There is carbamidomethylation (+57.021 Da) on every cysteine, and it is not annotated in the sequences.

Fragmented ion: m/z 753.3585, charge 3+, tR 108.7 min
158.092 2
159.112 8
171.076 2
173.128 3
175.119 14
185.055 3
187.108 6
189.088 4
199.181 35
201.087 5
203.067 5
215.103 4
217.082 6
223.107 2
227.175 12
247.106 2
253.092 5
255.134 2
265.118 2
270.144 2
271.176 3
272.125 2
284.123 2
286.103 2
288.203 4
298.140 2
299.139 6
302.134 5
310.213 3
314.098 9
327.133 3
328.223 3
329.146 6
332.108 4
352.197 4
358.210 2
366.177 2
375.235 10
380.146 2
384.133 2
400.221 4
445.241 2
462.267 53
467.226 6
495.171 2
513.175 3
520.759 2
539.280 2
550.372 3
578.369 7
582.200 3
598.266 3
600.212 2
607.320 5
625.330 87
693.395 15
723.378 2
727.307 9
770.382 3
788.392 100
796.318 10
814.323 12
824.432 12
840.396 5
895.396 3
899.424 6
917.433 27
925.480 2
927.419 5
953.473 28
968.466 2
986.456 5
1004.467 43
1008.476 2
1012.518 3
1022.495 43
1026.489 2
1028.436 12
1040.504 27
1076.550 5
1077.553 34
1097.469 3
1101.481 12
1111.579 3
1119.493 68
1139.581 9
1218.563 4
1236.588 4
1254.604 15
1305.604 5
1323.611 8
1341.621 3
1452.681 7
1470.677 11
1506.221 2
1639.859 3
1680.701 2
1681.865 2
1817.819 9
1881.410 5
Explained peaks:
175.119  y_1
288.203  y_2
375.235  y_3
462.267  y_4
625.330  y_5
788.392  y_6
917.433  y_7
1004.467  y_8
1119.493  y_9
1218.563  y_10
1305.604  y_11
1680.701  y_14
227.175  b_2
328.223  b_3
578.369  b_5
693.395  b_6
824.432  b_7
953.473  b_8
1040.504  b_9
520.759  b_9++
1139.581  b_10
1254.604  b_11
1470.677  b_13
158.092  y_1-NH3
271.176  y_2-NH3
358.210  y_3-NH3
445.241  y_4-NH3
607.320  y_5-H2O
770.382  y_6-H2O
899.424  y_7-H2O
986.456  y_8-H2O
1101.481  y_9-H2O
310.213  b_3-H2O
1022.495  b_9-H2O
1236.588  b_11-H2O
199.181  a_2
550.372  a_5
925.480  a_8
1012.518  a_9
1111.579  a_10
159.112  SV-CO internal
185.055  DS-H2O internal
187.108  SV internal
189.088  ES-CO internal
203.067  DS internal
215.103  VD internal
217.082  ES internal
253.092  HD internal
284.123  SVD-H2O internal
299.139  YY-CO internal
302.134  SVD internal
314.098  DSE-H2O internal
327.133  YY internal
332.108  DSE internal
352.197  TLH internal
366.177  LHD internal
380.146  SEY internal
384.133  HDM internal
467.226  TLHD internal
495.171  DSEY internal
513.175  HDME internal
Candidate: LITLHDMESVDSEYYSSLR - near certain, 99%
Chemical formula: C98H152N24O35S | Theoretical neutral mass: 2257.0573 Da | Matched intensity: 80% | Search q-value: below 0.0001 | Observed mass: 2257.054 Da

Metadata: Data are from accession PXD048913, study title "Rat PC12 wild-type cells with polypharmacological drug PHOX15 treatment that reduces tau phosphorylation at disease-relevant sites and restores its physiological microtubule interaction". Species sampled: Rattus norvegicus. Proteins were subjected to digestion with trypsin. Acquired on Q Exactive.